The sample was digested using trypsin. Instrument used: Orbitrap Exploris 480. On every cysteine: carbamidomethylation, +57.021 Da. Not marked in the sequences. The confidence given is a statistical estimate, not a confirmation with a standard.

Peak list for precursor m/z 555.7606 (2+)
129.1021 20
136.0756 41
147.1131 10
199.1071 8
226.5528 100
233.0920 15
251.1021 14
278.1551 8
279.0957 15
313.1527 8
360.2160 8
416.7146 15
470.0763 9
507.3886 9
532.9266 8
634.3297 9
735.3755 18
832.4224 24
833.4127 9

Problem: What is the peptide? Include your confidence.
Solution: YDPTNIEMK, probability 99%

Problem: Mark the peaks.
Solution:
129.10 → y1-H2O
136.08 → imm(Y)
147.11 → y1
199.11 → int PT
251.10 → a2
278.16 → y2
279.10 → b2
313.15 → int PTN
416.71 → y7^2+
634.33 → y5
735.38 → y6
832.42 → y7

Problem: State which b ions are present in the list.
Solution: b2.

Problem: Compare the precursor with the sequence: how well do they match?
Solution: The calculated m/z equals 555.7604; accordingly, the error equals +0.3 ppm.